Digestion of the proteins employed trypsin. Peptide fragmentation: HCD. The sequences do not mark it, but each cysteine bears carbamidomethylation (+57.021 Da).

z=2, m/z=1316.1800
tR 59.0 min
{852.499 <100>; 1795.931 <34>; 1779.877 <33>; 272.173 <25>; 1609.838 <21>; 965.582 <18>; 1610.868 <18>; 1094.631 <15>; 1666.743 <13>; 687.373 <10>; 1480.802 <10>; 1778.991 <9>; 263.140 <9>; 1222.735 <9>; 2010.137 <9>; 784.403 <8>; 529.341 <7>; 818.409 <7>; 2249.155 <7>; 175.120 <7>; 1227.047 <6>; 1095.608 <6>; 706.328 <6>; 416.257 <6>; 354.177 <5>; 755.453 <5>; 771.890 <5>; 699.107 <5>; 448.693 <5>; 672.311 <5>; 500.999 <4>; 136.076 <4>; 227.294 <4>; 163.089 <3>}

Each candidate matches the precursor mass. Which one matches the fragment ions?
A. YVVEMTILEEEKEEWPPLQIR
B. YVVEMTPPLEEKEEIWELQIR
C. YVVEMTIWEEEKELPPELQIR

Candidate C. The b and y ions that match come to 5 for A, 4 for B and 14 for C.

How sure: secure
Fragment matches: 136.076 Y immonium | 175.120 y1 | 263.140 b2 | 416.257 y3 | 529.341 y4 | 755.453 y6 | 818.409 b7-H2O | 852.499 y7 | 965.582 y8 | 1094.631 y9 | 1222.735 y10 | 1480.802 y12 | 1609.838 y13 | 1666.743 b13 | 1779.877 b14 | 1795.931 y14